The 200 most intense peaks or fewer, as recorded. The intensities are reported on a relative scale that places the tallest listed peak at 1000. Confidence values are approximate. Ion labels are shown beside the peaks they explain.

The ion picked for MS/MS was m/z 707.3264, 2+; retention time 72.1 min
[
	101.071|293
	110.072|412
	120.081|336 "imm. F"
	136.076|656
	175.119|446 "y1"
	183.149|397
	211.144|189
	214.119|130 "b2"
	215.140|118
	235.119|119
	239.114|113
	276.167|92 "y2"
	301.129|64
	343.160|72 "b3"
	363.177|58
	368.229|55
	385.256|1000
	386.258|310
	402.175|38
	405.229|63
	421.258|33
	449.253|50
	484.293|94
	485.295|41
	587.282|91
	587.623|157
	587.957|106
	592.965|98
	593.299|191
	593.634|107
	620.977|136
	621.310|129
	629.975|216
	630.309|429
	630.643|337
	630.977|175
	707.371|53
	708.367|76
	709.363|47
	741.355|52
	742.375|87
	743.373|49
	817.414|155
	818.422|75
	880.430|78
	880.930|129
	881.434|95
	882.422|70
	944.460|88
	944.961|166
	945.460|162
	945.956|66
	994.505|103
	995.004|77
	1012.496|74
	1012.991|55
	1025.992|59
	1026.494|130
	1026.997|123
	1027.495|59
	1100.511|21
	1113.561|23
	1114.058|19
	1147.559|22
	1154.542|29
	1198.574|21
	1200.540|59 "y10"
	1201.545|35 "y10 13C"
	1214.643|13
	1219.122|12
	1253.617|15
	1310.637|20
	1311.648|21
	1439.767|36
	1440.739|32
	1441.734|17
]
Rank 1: NVEVCPFSFDTR
Chance of being right: 0.90
Other possibilities: nothing close
Molecular formula: C62H92N16O20S | Calculated mass: 1412.6395 Da | Error: -0.9 ppm | Intensity explained: 12% | Bonds covered: 4 of 11 | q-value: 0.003 | Species: Mus musculus | Neutral mass: 1412.638 Da

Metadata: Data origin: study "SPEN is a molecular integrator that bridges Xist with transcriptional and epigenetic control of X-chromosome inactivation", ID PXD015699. Taxon: Mus musculus. Sample conditions: material: nuclear extract; extract: GFP-trap immunoprecipitate. Digestion: trypsin. MS2 spectra: HCD, acquired on Q Exactive HF-X.